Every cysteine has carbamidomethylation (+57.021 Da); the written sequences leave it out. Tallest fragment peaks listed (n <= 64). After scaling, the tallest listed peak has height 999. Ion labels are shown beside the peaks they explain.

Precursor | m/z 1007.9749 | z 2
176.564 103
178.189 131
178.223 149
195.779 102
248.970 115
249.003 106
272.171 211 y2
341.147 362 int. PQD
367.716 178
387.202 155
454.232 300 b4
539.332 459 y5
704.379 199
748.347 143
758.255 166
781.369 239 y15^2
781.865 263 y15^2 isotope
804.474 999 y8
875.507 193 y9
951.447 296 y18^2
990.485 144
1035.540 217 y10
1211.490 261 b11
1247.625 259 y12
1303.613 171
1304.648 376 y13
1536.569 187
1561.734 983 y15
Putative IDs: {"LPQDPCGPDCAPPAPGLPR": 0.99}
Elemental formula: C86H135N25O27S2
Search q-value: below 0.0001
Protein: D(4) dopamine receptor (DRD4, P21917)
Position in protein: 253-271

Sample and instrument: Sample species: Homo sapiens. Conditions of this sample: material: retinal pigment epithelium, organelle-enriched fraction; clinical group: no AMD (Minnesota Grading System stage 1). Protein digestion was performed with trypsin. For these measurements the instrument was Orbitrap Fusion Lumos.